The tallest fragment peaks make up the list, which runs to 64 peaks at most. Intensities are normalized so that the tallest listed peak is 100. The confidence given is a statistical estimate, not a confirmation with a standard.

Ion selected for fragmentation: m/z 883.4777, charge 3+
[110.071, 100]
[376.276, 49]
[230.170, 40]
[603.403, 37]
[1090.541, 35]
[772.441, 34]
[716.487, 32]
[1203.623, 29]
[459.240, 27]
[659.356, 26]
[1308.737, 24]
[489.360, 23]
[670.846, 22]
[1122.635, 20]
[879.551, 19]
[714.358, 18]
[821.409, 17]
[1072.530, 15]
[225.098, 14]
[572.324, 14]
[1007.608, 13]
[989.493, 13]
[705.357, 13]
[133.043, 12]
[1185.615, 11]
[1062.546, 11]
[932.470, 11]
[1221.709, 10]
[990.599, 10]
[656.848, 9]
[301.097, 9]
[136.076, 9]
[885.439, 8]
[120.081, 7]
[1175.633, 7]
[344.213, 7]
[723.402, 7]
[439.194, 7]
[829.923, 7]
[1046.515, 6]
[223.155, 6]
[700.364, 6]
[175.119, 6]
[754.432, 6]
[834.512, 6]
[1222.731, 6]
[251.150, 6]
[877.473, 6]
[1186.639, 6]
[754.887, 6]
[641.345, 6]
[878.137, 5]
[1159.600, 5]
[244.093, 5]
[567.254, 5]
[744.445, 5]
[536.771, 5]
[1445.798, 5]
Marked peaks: [(376.276, "y1"), (489.360, "y2"), (603.403, "y3"), (716.487, "y4"), (879.551, "y5"), (1007.608, "y6"), (1122.635, "y7"), (1221.709, "y8"), (1308.737, "y9"), (1445.798, "y10"), (723.402, "y10(2+)"), (344.213, "b1"), (459.240, "b2"), (572.324, "b3"), (659.356, "b4"), (772.441, "b5"), (932.470, "b6"), (989.493, "b7"), (1090.541, "b8"), (1203.623, "b9"), (670.846, "b10(2+)"), (714.358, "b11(2+)"), (821.409, "b13(2+)"), (885.439, "b14(2+)"), (641.345, "b4-H2O"), (754.432, "b5-H2O"), (1072.530, "b8-H2O"), (1185.615, "b9-H2O"), (705.357, "b11-H2O(2+)"), (754.887, "b12-H2O(2+)"), (744.445, "a5"), (1062.546, "a8"), (1175.633, "a9"), (877.473, "parent-H2O(3+)"), (223.155, "int. LH-CO"), (225.098, "int. HS"), (244.093, "int. DQ"), (251.150, "int. LH"), (439.194, "int. HSVD"), (110.071, "imm. H"), (133.043, "imm. C(cam)"), (136.076, "imm. Y"), (230.170, "tag ion")]
Top hit: (+229.16)-NDLSIC(+57.02)GTLHSVDQYLNIK(+229.16) (prob. 99%)
Mods: a TMT 6/10/11-plex tag on the N-terminus, carbamidomethylation on C6 and a TMT 6/10/11-plex tag on K19 | Formula: C110[13C]8H192N28[15N]2O36S | Precursor error: +2.5 ppm | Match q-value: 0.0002 | Neutral mass: 2647.411 Da

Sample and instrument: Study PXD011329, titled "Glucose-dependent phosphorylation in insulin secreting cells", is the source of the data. The sample originates from Rattus norvegicus. Recorded for this sample: strain: INS-1E; material: cell lysate; medium: Krebs-Ringer bicarbonate HEPES buffer; extract: TiO2 phosphopeptide-enriched; multiplexed conditions: high glucose 16.7 mM and low glucose 2.5 mM at 5, 30 and 60 min. The proteins were cleaved with trypsin. Data were collected on LTQ Orbitrap Elite.